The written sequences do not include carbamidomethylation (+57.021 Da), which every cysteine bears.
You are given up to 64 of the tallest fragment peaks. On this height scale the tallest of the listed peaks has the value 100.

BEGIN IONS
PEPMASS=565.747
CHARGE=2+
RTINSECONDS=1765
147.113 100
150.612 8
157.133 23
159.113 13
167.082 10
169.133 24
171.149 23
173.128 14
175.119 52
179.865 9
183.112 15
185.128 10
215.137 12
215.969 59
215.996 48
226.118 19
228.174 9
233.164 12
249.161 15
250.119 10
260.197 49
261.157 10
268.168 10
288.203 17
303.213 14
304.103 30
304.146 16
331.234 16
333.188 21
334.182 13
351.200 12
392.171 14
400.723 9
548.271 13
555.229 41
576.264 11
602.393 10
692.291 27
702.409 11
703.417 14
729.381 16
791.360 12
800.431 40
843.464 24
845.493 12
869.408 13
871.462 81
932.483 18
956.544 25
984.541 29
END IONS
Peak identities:
y1+ 175.119
y3+ 392.171
y4+ 555.229
b5+ 576.264
y5+ 692.291
y6+ 791.360
Peptide call: (pyro)-QMPVHYGCR
Confidence in the match: 90%
Modified residues: cyclisation to pyroglutamate on the N-terminus
Elemental formula: C48H71N15O13S2
Calculated mass: 1129.4797 Da
Explained intensity: 14%
Cleavages seen: 5 of 8
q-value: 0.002
Source protein: 2-oxoisovalerate dehydrogenase subunit alpha, mitochondrial (BCKDHA, P11178)
Protein's organism: Bos taurus
Precursor neutral mass: 1129.479 Da
Order taken from the database: Q1-P3, G7-C8

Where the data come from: Organism: Bos taurus. The sample: material: anterior pituitary; time: 21 weeks of age. Digestion protease: trypsin. The fragmentation method was HCD, and the measurements were made on Q Exactive HF.